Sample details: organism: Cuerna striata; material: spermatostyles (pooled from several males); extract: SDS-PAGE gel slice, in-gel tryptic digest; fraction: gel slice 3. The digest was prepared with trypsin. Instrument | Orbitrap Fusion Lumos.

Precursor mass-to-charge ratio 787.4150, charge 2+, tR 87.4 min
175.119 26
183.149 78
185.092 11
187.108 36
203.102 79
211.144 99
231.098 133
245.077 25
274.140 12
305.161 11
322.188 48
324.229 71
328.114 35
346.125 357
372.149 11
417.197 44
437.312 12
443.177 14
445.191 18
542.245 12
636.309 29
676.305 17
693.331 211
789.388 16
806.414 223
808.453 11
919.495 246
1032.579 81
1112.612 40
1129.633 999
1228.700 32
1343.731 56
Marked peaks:
ion	m/z
y1	175.119
y2	322.188
y5	636.309
y6	693.331
y7	806.414
y8	919.495
y9	1032.579
y10	1129.633
y11	1228.700
y12	1343.731
b2	231.098
b3	346.125
b4	445.191
b5	542.245
y2-NH3	305.161
y6-NH3	676.305
y7-NH3	789.388
y10-NH3	1112.612
b3-H2O	328.114
a2	203.102
a4	417.197
int. PI-CO	183.149
int. PI	211.144
int. ED	245.077
int. PII	324.229
int. GGQE	372.149
int. PIII	437.312
Putative IDs:
#1 TEDVPIIIGGQEFR (prob. 99%)
Mods: none
Molecular formula: C70H112N18O23
Monoisotopic mass: 1572.8148 Da
Intensity explained: 97%
Backbone bonds with an ion: 10 of 13
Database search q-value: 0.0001
Protein match: Multifunctional fusion protein (g.33760, A0A1B6GJ23)
Location: 66-79
Order not shown by the fragments: T1-E2, G10-E12